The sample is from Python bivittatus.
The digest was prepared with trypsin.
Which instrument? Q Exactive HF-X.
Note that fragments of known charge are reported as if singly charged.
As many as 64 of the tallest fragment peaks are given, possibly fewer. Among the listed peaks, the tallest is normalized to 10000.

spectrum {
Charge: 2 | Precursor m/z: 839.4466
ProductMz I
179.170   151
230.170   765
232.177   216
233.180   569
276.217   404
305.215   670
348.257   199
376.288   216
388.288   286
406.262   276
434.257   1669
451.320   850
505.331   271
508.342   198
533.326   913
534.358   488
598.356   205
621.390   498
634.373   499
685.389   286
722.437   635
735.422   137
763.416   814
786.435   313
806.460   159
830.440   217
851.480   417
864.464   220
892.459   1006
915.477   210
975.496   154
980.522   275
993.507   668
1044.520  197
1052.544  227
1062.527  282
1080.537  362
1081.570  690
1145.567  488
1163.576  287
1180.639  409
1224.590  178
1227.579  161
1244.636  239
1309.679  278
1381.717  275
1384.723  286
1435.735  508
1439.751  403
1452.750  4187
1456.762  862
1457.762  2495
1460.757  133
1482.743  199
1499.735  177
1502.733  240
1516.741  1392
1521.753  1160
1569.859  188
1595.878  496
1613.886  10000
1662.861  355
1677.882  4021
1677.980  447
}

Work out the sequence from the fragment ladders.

Taking the precursor at m/z 839.4466 with its charge of 2+, we get a neutral mass of 1676.879 Da.

We read the y series from the C-terminus, starting from water plus a proton (19.018):
y1 451.320: +432.302 = K(+304.21)
y2 598.356: +147.036 = M(+15.99)
y3 685.389: +87.033 = S
y4 786.435: +101.046 = T
y5 915.477: +129.042 = E
y6 1044.520: +129.043 = E
y7 1145.567: +101.047 = T
y8 1244.636: +99.069 = V
Mass difference, last y ion to MH+: 433.25 = E with the terminal +304.21

In the b series, reading runs from the N-terminus and begins at a proton (1.007):
b1 434.257: +433.250 = E with the terminal +304.21
b2 533.326: +99.069 = V
b3 634.373: +101.047 = T
b4 763.416: +129.043 = E
b5 892.459: +129.043 = E
b6 993.507: +101.048 = T
b7 1080.537: +87.030 = S
b8 1227.579: +147.042 = M(+15.99)
Last b -> MH+ - H2O (whole peptide): 432.30 = K(+304.21)

The assignment is (tmtpro)-EVTEETSM(ox)K(tmtpro), and calculation gives its mass as 1676.879 Da.

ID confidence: firm, 99%
Peaks accounted for: prec+ 1677.882, b1+ 434.257, b5+ 892.459, b2+ 533.326, y1+ 451.320, b4+ 763.416, y7-CH4SO+ 1081.570, whole tag 305.215, b6+ 993.507, y4-CH4SO+ 722.437, b3+ 634.373, y3-CH4SO+ 621.390, y2-CH4SO+ 534.358, y7+ 1145.567, y5-CH4SO+ 851.480, y8-CH4SO+ 1180.639, b7+ 1080.537, y4+ 786.435, b8-CH4SO+ 1163.576, y3+ 685.389, b7-H2O+ 1062.527, a1+ 406.262, y6-CH4SO+ 980.522, a2+ 505.331, y8+ 1244.636, a7+ 1052.544, a5+ 864.464, prec-H2O++ 830.440, y5+ 915.477, y2+ 598.356, y6+ 1044.520, b8+ 1227.579, b6-H2O+ 975.496, a4+ 735.422